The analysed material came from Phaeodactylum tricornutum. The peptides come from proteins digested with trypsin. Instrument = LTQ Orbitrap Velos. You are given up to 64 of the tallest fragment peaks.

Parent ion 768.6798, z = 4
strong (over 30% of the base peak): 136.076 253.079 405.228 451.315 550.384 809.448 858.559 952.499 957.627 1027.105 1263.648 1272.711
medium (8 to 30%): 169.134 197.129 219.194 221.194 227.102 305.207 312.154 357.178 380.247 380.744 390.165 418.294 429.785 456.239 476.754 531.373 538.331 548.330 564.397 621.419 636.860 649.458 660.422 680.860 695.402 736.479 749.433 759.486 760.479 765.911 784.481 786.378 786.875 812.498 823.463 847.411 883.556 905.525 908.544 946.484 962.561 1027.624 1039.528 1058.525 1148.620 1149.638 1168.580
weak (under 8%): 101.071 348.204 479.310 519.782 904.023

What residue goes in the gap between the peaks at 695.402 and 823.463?
With a residue mass of 128.059, glutamine (Q) matches the gap of 128.061.

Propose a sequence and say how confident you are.
* [iTRAQ8plex]-TAAFQEPVDPVALGVPEYFSVVK[iTRAQ8plex] | 99%

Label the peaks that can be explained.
[(451.315, "y1"), (952.499, "b6"), (550.384, "y2"), (1272.711, "y8"), (1263.648, "b9"), (136.076, "immonium Y"), (312.154, "internal-PVD"), (548.330, "b3"), (736.479, "y4"), (695.402, "b4"), (823.463, "b5"), (636.860, "y8^2"), (1148.620, "b8"), (390.165, "internal-PEY"), (883.556, "y5"), (649.458, "y3"), (101.071, "immonium Q")]

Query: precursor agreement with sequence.
Theory gives m/z 768.6783; the error is then +2.0 ppm.

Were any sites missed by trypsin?
Missed cleavages: none.

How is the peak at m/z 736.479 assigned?
Peak m/z 736.479 -> y4: the last 4 residues (SVVK), charge 1+.

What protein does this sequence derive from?
Bromo domain-containing protein (PHATRDRAFT_44609, B7FUN5), residues 1072 to 1094.